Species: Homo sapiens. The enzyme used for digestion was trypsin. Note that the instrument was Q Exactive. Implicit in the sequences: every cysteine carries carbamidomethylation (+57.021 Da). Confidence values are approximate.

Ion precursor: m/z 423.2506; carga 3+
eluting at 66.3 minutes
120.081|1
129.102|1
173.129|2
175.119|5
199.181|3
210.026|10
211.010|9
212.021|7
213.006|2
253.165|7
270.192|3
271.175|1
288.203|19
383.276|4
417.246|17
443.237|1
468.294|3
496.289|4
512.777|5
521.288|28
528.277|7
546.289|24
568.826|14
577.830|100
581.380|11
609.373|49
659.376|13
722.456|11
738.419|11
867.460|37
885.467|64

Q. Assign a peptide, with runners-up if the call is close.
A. LLRPELEELR 99%

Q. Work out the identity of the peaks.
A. {"175.119": "y1", "288.203": "y2", "417.246": "y3", "546.289": "y4", "659.376": "y5", "885.467": "y7", "443.237": "y7²⁺", "521.288": "y8²⁺", "577.830": "y9²⁺", "383.276": "b3", "609.373": "b5", "722.456": "b6", "270.192": "y2-H2O", "271.175": "y2-NH3", "528.277": "y4-H2O", "867.460": "y7-H2O", "512.777": "y8-NH3²⁺", "568.826": "y9-H2O²⁺", "199.181": "a2", "581.380": "a5", "496.289": "int. LRPE"}

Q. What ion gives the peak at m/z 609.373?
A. mz=609.373; ion=b5; description=the first 5 residues (LLRPE), charge 1+

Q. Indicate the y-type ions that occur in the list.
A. y1, y2, y3, y4, y5, y7, y8 and y9.

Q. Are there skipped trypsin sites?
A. None.